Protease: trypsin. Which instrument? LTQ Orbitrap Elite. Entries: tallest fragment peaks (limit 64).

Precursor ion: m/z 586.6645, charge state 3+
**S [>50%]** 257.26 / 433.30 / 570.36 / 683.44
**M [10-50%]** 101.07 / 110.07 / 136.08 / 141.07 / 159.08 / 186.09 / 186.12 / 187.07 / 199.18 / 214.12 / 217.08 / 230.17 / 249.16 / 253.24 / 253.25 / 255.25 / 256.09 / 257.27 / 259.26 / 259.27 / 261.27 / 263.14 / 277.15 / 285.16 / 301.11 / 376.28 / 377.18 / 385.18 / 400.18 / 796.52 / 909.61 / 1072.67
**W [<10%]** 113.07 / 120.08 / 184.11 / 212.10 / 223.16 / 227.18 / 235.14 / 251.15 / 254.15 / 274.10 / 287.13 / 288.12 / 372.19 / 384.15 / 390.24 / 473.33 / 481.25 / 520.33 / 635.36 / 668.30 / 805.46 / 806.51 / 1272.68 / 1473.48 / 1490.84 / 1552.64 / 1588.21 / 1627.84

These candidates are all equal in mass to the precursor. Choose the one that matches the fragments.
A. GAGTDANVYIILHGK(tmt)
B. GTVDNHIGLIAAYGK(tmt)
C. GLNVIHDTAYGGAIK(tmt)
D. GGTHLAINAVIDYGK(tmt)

Answer: A (GAGTDANVYIILHGK(tmt)). Matched b and y ions: 9 for A, 3 for B, 2 for C and 2 for D.

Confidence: high
Fragment annotation: 101.07 is a(2), 110.07 is imm(H), 136.08 is imm(Y), 141.07 is int. GT-H2O, 159.08 is int. GT, 186.09 is b(3), 186.12 is int. NV-CO, 187.07 is int. DA, 199.18 is int. II-CO, 214.12 is int. NV, 217.08 is int. TD, 223.16 is int. LH-CO, 227.18 is int. II, 230.17 is cleaved tag, 235.14 is int. VY-CO, 249.16 is int. YI-CO, 251.15 is int. LH, 256.09 is int. GTD-H2O, 263.14 is int. VY, 274.10 is int. GTD, 277.15 is int. YI, 285.16 is int. ANV, 287.13 is b(4), 288.12 is int. TDA, 301.11 is int. DAN, 376.28 is y(1), 377.18 is int. NVY, 384.15 is b(5)-H2O, 390.24 is int. YII, 400.18 is int. DANV, 433.30 is y(2), 570.36 is y(3), 668.30 is b(8)-H2O, 683.44 is y(4), 796.52 is y(5), 909.61 is y(6), 1072.67 is y(7)